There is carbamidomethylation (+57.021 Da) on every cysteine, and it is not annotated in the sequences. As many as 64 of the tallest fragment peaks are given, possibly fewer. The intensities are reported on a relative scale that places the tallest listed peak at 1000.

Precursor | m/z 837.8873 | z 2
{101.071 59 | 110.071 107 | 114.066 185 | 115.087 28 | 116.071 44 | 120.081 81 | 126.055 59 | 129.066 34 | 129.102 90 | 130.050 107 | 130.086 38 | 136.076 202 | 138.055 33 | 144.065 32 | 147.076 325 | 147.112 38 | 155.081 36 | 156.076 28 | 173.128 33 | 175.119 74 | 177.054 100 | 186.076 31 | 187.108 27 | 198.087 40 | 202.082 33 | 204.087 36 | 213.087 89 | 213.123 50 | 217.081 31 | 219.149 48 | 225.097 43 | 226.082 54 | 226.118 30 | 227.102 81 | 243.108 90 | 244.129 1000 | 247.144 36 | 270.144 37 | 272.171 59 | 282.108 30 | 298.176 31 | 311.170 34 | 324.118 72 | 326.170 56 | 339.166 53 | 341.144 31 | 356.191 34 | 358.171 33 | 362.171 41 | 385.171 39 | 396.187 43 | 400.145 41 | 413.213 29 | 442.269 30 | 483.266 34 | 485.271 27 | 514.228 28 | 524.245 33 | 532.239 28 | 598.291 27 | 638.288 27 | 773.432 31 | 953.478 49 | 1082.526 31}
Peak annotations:
- 147.076: y1 +Q
- 244.129: y2 +P
- 358.171: y3 +N
- 243.108: b2 +QN
- 356.191: b3 +I
- 413.213: b4 +G
- 129.066: y1-H2O
- 130.050: y1-NH3
- 226.118: y2-H2O
- 227.102: y2-NH3
- 341.144: y3-NH3
- 225.097: b2-H2O
- 226.082: b2-NH3
- 339.166: b3-NH3
- 396.187: b4-NH3
- 524.245: b5-NH3
- 638.288: b6-NH3
- 101.071: a1
- 202.082: int(NS)
- 213.087: int(PD)
- 326.170: int(PDI)
- 136.076: Imm-Y
Best candidate: QNIGQNSSPDIYNPQ (confidence 90%)
Elemental formula: C70H107N21O27 | Calculated mass: 1673.7645 Da | Precursor neutral mass: 1673.760 Da | Specificity: one end was not made by the enzyme | Order taken from the database: Q1-N2, Q5-Y12

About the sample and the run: The enzyme used for digestion was trypsin.